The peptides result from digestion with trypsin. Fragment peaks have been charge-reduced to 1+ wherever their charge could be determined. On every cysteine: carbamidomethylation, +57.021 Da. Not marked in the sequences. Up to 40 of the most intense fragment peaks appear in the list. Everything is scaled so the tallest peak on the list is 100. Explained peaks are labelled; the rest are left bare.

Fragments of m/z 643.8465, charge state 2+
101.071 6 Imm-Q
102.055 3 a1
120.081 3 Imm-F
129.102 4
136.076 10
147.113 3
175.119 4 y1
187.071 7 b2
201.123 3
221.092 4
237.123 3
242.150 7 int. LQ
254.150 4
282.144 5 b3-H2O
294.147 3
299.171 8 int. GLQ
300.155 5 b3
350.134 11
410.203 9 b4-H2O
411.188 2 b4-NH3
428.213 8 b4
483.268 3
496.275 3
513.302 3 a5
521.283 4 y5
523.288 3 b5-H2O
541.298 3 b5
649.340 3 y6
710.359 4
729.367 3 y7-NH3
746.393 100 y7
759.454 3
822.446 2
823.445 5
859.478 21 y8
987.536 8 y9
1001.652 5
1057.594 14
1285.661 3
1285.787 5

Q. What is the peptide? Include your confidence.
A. EGLQLPQGFAAR (confidence 99%)

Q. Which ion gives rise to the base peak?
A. m/z: 746.393 | Ion: y7 | Description: the last 7 residues (PQGFAAR), charge 1+